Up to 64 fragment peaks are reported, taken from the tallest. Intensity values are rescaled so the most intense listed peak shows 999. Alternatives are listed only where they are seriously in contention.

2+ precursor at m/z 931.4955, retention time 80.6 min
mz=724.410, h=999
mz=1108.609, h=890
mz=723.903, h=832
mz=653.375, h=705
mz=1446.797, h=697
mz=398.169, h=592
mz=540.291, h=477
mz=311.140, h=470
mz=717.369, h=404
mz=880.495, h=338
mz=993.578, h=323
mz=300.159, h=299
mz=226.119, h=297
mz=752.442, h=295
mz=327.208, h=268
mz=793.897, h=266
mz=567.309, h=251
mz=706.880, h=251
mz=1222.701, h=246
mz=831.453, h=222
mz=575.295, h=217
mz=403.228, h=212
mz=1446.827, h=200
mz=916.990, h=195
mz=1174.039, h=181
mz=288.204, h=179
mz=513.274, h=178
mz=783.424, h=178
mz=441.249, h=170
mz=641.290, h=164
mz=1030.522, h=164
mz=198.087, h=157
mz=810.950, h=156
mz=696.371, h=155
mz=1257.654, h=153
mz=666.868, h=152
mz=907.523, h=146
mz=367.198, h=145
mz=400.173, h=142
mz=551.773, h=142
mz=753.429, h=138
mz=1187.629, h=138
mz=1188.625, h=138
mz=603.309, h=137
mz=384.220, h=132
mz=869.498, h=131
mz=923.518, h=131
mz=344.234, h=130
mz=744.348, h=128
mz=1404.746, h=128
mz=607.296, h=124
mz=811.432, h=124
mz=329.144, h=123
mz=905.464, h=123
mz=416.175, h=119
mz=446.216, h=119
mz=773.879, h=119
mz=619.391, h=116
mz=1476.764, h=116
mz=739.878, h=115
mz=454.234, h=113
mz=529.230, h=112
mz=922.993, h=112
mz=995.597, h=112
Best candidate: (ac)-AQSSPQLDIQVLHDLR, probability 0.99
Modifications: acetylation on the N-terminus | Monoisotopic mass: 1860.9694 Da | Precursor error: +3.8 ppm | Explained intensity: 54% | Bond coverage: 12 of 15 | Protein match: TGF-beta-activated kinase 1 and MAP3K7-binding protein 3 (TAB3, Q8N5C8) | Measured neutral mass: 1860.976 Da | Residues the ladder does not order: A1-Q2, P5-Q6, L15-R16
Annotation: 226.12 = int(PQ), 288.20 = y2, 311.14 = b3-H2O, 329.14 = b3, 398.17 = b4-H2O, 403.23 = y3, 416.18 = b4, 540.29 = y4, 567.31 = int(PQLDI), 641.29 = b6, 653.38 = y5, 666.87 = y11-NH3^2+, 723.90 = y12^2+, 724.41 = y12^2+ 13C, 752.44 = y6, 810.95 = y14^2+, 880.50 = y7, 922.99 = prec-NH3^2+, 993.58 = y8, 1108.61 = y9, 1446.80 = y12

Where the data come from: Sample species: Homo sapiens. Digestion was done with trypsin. The data come from timsTOF Pro.